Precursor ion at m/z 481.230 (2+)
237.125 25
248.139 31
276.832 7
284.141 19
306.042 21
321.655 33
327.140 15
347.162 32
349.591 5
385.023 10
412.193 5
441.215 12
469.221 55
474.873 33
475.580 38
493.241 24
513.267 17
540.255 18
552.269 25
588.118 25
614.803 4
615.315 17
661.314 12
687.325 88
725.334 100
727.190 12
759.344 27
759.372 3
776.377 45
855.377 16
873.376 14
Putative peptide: ANPWQQFA [very low, 30%]
Measured neutral mass: 960.445 Da
Explained peaks:
- 725.334: b6
- 687.325: internal PWQQF
- 469.221: b4
- 776.377: y6
- 759.344: y6-NH3
- 237.125: y2
- 493.241: y4
- 540.255: internal PWQQ
- 855.377: b7-NH3

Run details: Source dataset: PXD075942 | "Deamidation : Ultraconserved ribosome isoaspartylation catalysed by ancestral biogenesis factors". Sample origin: Escherichia coli. Recorded for this sample: dose: 100 ng injected. Proteins were cut into peptides with trypsin. Analysis was carried out on timsTOF Pro 2.